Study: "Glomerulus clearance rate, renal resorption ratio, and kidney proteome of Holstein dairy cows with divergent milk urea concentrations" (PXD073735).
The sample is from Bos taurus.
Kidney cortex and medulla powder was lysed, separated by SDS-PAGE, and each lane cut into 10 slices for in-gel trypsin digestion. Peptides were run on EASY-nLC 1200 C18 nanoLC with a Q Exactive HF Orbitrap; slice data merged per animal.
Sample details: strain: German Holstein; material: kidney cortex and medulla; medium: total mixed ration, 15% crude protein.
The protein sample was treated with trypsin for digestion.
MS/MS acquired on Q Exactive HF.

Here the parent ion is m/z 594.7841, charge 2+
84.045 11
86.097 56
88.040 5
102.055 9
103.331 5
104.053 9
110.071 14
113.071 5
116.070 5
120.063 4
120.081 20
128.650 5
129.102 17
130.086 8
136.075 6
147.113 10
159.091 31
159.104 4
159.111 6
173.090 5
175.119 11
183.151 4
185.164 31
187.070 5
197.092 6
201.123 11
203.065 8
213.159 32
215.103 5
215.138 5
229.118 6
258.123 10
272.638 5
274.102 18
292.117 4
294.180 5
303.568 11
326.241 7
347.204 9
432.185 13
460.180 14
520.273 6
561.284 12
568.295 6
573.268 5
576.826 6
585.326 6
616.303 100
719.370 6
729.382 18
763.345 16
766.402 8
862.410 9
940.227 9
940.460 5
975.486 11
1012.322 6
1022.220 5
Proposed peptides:
1) SDAWIPGDATR (99%)
Mods: none
Calculated mass: 1187.5571 Da
Mass error: -2.9 ppm
Intensity explained: 42%
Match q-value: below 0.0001
Measured neutral mass: 1187.554 Da
Order not shown by the fragments: S1-D2, P6-D8, A9-T10
Explained peaks: 175.12 (y(1) +R), 347.20 (y(3) +AT), 616.30 (y(6) +PGD), 729.38 (y(7) +I), 203.07 (b(2) +SD), 274.10 (b(3) +A), 460.18 (b(4) +W), 573.27 (b(5) +I), 432.19 (a(4)), 86.10 (imm(L/I)), 88.04 (imm(D)), 159.09 (imm(W))
Probable second peptide in the scan: VLLVSDPTTDK (2+), giving 147.11 (y(1)), 213.16 (b(2)), 326.24 (b(3)), 561.28 (y(5)), 763.35 (y(7)), 862.41 (y(8))